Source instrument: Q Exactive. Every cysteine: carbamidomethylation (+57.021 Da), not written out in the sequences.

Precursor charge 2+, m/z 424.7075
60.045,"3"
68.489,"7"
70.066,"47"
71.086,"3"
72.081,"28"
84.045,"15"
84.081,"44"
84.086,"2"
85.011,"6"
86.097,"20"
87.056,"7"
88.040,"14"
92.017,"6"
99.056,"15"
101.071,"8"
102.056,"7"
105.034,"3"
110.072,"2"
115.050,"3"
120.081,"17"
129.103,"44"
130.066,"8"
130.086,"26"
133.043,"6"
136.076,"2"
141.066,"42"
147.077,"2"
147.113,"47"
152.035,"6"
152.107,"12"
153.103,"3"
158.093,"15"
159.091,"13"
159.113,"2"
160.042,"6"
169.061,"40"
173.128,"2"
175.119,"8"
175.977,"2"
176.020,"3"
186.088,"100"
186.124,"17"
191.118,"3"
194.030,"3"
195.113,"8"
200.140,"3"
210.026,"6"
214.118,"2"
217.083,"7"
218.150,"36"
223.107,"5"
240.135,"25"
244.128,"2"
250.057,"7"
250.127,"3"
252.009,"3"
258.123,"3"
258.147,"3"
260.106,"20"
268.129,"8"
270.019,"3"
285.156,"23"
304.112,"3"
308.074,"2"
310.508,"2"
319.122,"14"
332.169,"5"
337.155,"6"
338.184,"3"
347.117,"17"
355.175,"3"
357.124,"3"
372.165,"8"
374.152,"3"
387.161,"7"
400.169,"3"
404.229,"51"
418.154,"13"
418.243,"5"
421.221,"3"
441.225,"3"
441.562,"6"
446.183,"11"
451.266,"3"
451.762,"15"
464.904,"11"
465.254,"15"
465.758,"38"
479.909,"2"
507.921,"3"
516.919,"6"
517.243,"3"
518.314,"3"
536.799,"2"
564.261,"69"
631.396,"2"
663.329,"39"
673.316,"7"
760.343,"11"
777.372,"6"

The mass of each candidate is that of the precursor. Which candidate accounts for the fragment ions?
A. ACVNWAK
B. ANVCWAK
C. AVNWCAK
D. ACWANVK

Choose B, ANVCWAK. How many b and y ions does each candidate match? 4 for A, 9 for B, 5 for C and 3 for D.

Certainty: very high, 99%
Peak identities: 72.081 [imm. V] | 84.081 [imm. K-NH3] | 87.056 [imm. N] | 129.103 [y1-H2O+] | 130.086 [y1-NH3+] | 133.043 [imm. C(cam)] | 147.113 [y1+] | 158.093 [a2+] | 159.091 [imm. W] | 169.061 [b2-NH3+] | 186.088 [b2+] | 186.124 [int. NV-CO] | 200.140 [y2-H2O+] | 214.118 [int. NV] | 218.150 [y2+] | 258.123 [int. WA] | 260.106 [int. VC] | 268.129 [b3-NH3+] | 285.156 [b3+] | 319.122 [int. CW-CO] | 332.169 [y5++] | 347.117 [int. CW] | 374.152 [int. NVC] | 404.229 [y3+] | 418.154 [int. CWA] | 446.183 [int. VCW] | 564.261 [y4+] | 663.329 [y5+] | 760.343 [y6-NH3+] | 777.372 [y6+]